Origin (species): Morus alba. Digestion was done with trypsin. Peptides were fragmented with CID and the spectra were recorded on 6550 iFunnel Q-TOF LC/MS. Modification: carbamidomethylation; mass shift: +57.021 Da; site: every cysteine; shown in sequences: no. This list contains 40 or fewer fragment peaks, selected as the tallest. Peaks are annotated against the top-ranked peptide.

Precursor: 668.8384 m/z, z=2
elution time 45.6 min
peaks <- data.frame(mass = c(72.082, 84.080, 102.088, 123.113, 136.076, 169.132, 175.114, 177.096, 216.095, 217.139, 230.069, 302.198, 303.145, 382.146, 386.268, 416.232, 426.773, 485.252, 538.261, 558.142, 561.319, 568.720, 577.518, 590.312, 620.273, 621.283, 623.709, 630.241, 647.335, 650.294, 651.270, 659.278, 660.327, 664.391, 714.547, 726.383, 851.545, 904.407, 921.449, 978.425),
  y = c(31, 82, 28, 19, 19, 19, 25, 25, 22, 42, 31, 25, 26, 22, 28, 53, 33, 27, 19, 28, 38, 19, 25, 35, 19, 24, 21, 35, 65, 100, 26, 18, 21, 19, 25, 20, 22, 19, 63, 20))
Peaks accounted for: y6+ at 650.294, y9+ at 921.449, b3+ at 416.232, y9-NH3+ at 904.407, y10-NH3++ at 538.261, b4-H2O+ at 485.252, b7-H2O+ at 726.383, a2+ at 217.139, prec-NH3++ at 660.327
Candidates, best first:
1. LMK(carb)SAIGEGMTR (25%)
2. (carb)-LMKSAIGEGMTR (5%)
3. something unlisted (70%)
The fragments leave the site open.
Neutral mass: 1335.662 Da